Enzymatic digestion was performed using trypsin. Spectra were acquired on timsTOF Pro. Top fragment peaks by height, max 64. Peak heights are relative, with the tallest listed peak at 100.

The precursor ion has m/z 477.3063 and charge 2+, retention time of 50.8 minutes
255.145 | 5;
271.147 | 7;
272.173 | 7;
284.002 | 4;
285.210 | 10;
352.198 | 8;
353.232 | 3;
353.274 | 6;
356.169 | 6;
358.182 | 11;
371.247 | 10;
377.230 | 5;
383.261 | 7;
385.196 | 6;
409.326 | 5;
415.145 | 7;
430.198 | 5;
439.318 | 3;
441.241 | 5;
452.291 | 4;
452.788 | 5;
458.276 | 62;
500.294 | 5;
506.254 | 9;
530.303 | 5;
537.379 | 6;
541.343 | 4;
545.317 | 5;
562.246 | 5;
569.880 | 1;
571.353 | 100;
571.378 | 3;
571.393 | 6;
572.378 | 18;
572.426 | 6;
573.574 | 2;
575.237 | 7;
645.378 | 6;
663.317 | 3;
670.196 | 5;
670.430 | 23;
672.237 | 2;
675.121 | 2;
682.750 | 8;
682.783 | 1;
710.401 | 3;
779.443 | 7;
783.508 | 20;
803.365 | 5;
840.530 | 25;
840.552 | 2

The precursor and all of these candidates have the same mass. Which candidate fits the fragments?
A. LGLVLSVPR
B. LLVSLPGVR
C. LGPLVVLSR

A: LGLVLSVPR.

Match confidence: 99%
Labelled peaks:
  255.145 y2-17
  272.173 y2
  353.232 y3-18
  371.247 y3
  383.261 b4
  441.241 y4-17
  458.276 y4
  571.353 y5
  670.430 y6
  783.508 y7
  840.530 y8